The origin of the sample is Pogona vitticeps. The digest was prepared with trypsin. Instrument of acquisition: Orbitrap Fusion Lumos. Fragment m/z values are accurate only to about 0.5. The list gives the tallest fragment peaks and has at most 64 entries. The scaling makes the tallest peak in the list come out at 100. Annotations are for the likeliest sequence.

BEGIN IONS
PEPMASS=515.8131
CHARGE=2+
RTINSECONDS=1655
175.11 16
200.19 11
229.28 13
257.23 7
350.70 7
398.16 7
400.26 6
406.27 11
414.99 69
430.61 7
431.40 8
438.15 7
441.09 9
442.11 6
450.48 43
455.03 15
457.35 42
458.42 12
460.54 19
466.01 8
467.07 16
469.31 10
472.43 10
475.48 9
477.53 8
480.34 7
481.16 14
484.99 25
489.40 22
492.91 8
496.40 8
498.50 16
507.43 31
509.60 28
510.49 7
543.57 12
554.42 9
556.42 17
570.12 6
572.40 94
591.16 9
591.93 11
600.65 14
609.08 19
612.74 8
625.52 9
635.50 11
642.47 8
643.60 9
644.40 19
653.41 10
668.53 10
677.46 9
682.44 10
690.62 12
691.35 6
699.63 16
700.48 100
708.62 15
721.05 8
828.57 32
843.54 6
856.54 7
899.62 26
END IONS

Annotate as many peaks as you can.
572.40: y5, 700.48: y6, 350.70: y6^2+, 828.57: y7, 414.99: y7^2+, 899.62: y8, 450.48: y8^2+, 644.40: b6, 856.54: b8, 257.23: y2-NH3, 556.42: b5-NH3, 175.11: y1 or a2

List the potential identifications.
MAKKNAIVR
Confidence: 99%